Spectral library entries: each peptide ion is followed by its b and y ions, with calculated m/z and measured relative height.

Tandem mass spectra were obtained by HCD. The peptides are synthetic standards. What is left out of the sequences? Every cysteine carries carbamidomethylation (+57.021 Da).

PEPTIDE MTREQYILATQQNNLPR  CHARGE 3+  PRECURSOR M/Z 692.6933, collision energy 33
175.119   208 (y1), 272.172   915 (y2), 323.652   39 (b5^2), 385.256   185 (y3)
389.197   51 (b3), 405.184   130 (b6^2), 435.233   24 (y7^2), 461.726   93 (b7^2)
499.299   185 (y4), 553.787   27 (b9^2), 604.311   53 (b10^2), 613.342   475 (y5)
646.298   303 (b5), 732.369   18 (b12^2), 741.400   779 (y6), 809.361   999 (b6)
869.459   445 (y7), 922.445   890 (b7), 970.506   619 (y8), 1035.529   412 (b8)
1041.544   450 (y9), 1106.566   275 (b9), 1154.628   251 (y10), 1207.614   88 (b10)
1335.673   40 (b11)

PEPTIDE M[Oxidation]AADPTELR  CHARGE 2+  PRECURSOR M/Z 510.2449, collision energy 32
175.119   46 (y1), 219.080   271 (b2), 288.203   126 (y2), 290.117   99 (b3)
308.177   82 (y5^2), 365.690   6 (y6^2), 405.144   54 (b4), 417.246   18 (y3)
518.293   53 (y4), 615.346   999 (y5), 730.373   226 (y6), 801.410   259 (y7)
872.447   96 (y8)

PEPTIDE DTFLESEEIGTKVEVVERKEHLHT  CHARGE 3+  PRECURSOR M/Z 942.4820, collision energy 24
217.082   113 (b2), 257.124   264 (y2), 364.150   328 (b3), 477.234   240 (b4)
606.277   186 (b5), 881.484   372 (y15^2), 938.026   290 (y16^2), 1002.547   428 (y17^2)
1067.069   301 (y18^2), 1110.585   999 (y19^2), 1160.089   99 (b20^2), 1175.106   759 (y20^2)
1231.648   176 (y21^2), 1285.161   194 (b22^2)